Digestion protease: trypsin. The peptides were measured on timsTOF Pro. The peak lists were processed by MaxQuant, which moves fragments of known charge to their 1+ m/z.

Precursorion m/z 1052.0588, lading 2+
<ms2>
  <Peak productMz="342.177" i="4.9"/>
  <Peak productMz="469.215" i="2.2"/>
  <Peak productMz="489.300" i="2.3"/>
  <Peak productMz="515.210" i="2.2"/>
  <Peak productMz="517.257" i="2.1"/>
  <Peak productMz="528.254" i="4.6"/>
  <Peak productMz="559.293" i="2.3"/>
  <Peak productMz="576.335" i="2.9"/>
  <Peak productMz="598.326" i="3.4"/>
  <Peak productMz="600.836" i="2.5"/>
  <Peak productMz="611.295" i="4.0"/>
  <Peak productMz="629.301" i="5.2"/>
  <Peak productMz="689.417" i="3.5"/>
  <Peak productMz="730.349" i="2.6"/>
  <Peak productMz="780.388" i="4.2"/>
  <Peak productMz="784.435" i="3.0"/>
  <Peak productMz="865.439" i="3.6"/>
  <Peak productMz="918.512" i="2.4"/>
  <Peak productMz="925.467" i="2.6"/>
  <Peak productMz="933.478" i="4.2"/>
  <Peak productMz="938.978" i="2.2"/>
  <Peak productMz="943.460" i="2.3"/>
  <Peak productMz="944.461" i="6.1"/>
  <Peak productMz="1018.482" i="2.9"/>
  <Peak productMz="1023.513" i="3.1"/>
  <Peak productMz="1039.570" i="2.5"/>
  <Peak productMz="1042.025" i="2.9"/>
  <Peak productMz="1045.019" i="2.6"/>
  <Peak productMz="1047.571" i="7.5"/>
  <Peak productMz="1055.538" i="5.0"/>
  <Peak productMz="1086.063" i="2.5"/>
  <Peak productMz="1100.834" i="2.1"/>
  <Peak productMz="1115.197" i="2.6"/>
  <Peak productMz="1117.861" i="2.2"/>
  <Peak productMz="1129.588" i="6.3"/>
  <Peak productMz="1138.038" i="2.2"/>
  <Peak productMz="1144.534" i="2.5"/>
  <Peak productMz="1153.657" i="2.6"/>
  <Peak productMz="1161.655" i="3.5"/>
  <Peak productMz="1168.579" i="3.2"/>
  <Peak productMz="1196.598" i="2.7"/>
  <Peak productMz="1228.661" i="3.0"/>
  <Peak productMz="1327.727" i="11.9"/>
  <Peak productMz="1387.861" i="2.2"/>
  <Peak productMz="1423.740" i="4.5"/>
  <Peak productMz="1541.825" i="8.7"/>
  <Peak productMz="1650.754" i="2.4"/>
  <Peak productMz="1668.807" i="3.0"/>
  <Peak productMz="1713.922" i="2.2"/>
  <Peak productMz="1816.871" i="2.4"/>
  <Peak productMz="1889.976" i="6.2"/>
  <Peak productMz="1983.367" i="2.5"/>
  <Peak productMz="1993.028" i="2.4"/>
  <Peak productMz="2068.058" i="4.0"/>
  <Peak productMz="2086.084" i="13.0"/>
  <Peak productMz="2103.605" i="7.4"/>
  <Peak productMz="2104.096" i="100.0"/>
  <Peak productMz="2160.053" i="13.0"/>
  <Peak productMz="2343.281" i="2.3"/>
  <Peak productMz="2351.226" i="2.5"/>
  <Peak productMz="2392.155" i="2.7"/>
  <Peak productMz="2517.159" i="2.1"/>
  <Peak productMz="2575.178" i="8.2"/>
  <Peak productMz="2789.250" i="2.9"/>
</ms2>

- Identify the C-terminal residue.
  K, that is, lysine.

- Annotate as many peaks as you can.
  y4+ 489.30, y5+ 576.34, y6+ 689.42, y8+ 918.51, y9+ 1047.57, y16+ 1889.98, b3+ 342.18, b4+ 528.25, b5+ 629.30, b6+ 730.35, b8+ 943.46, b5-H2O+ 611.30

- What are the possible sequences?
  - VNQWTTNVLEQTLSQLTK [99%]